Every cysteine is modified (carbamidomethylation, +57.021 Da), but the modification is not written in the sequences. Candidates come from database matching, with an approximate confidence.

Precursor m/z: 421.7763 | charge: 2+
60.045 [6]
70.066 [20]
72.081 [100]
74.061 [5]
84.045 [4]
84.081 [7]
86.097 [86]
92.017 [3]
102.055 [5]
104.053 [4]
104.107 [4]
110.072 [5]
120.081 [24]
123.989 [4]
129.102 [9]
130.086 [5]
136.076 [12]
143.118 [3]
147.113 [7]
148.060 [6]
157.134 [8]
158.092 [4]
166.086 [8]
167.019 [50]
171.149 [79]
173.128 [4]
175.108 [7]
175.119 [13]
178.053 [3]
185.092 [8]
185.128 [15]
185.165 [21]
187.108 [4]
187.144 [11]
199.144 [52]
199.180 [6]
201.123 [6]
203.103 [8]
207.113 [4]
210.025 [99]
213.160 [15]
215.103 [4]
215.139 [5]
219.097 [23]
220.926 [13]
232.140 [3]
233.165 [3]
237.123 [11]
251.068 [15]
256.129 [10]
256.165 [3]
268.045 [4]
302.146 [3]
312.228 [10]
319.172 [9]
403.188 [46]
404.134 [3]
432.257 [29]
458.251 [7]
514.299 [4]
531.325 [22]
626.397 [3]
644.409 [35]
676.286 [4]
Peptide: VVLVLSGR (99%)
Chemical formula: C38H71N11O10; Theoretical neutral mass: 841.5385 Da; Error: -0.6 ppm; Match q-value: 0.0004; Organism: Porites lobata
Fragment matches: 60.045 -> imm(S), 72.081 -> imm(V), 86.097 -> imm(L/I), 158.092 -> y1-NH3, 171.149 -> a2, 173.128 -> LS-CO internal, 175.119 -> y1, 185.165 -> VL-CO internal, 199.144 -> b2, 201.123 -> LS internal, 213.160 -> VL internal, 232.140 -> y2, 302.146 -> y3-NH3, 312.228 -> b3, 319.172 -> y3, 432.257 -> y4, 514.299 -> y5-NH3, 531.325 -> y5, 626.397 -> y6-H2O, 644.409 -> y6

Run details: Species of origin: Porites lobata. Reciprocal transplant experiment with lobe coral colonies from a polluted nearshore site and a less polluted offshore site, testing whether the populations are locally adapted. Fragments of three colonies per population were back- or cross-transplanted for 30 days (4 origin-by-site treatments) and the coral host proteome was compared. Protease used: trypsin. Which instrument and fragmentation? Q Exactive and HCD.